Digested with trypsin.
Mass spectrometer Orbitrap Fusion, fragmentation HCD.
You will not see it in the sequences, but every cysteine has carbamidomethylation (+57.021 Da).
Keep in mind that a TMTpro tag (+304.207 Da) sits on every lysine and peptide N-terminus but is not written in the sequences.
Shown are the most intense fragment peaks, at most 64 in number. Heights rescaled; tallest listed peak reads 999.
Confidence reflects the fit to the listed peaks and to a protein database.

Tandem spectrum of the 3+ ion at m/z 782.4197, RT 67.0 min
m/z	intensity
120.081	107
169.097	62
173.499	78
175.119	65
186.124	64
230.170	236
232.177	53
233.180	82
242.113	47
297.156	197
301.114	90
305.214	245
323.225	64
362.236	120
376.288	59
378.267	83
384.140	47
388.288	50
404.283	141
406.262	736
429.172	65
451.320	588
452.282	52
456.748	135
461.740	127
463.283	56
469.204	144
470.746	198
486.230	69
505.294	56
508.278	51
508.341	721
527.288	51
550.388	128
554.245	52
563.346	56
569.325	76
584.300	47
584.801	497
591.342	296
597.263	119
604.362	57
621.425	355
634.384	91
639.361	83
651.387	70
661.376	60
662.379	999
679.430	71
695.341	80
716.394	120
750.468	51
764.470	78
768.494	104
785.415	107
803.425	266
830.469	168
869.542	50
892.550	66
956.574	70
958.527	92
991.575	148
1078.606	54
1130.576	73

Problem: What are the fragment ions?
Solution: 451.320 = y1 +K; 508.341 = y2 +G; 621.425 = y3 +L; 768.494 = y4 +F; 869.542 = y5 +T; 956.574 = y6 +S; 362.236 = b1 +G; 463.283 = b2 +T; 591.342 = b3 +Q; 662.379 = b4 +A; 830.469 = b6 +PA; 958.527 = b7 +Q; 1130.576 = b9 +GD; 563.346 = a3; 634.384 = a4; 169.097 = internal-AP; 297.156 = internal-QAP; 301.114 = internal-QGD; 429.172 = internal-QGDQ; 469.204 = internal-PAQGD; 597.263 = internal-PAQGDQ; 120.081 = imm F; 305.214 = intact tag

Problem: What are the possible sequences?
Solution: GTQAPAQGDQMSTFLGK
Posterior probability: 99%

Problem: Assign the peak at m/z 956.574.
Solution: For m/z 956.574, the assignment is y6: the last 6 residues (STFLGK), charge 1+.

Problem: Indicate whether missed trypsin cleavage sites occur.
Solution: No missed cleavages.

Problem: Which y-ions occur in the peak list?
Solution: y1, y2, y3, y4, y5 and y6.

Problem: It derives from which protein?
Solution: Solute carrier family 25 member 25 (Slc25a25, A0A8I6AFK8), residues 31 to 47.